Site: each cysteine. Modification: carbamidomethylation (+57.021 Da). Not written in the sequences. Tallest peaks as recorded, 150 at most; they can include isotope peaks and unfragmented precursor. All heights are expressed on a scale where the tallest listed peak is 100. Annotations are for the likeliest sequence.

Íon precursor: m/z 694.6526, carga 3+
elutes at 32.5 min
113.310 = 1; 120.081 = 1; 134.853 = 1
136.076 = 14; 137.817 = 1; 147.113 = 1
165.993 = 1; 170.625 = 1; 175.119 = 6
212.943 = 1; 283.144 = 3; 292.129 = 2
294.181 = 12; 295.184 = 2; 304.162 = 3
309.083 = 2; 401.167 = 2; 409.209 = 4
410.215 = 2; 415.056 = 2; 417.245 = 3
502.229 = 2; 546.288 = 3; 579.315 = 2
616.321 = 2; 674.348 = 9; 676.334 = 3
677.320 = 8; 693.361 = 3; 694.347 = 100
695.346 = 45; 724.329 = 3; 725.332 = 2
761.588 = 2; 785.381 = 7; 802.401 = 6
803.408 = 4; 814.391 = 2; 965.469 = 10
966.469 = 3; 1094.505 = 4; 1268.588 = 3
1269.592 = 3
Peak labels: 175.119 is y1 +R | 304.162 is y2 +E | 417.245 is y3 +L | 546.288 is y4 +E | 674.348 is y5 +Q | 802.401 is y6 +Q | 965.469 is y7 +Y | 1094.505 is y8 +E | 785.381 is y6-NH3 | 724.329 is b8-H2O | 292.129 is internal-YQ | 136.076 is Y immonium | 725.332 is b8-H2O iso1 | 803.408 is y6 iso1 | 966.469 is y7 iso1
Assignment: QTSGGPVDASSEYQQELER selected as M+1 (probable)
PTMs: none
Molecular formula: C85H133N25O36
Explained intensity: 27%
Backbone bonds with an ion: 8 of 18
Protein's organism: Homo sapiens

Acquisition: The sample analysed here came from Homo sapiens. Digested with trypsin. Method used for fragmentation: HCD.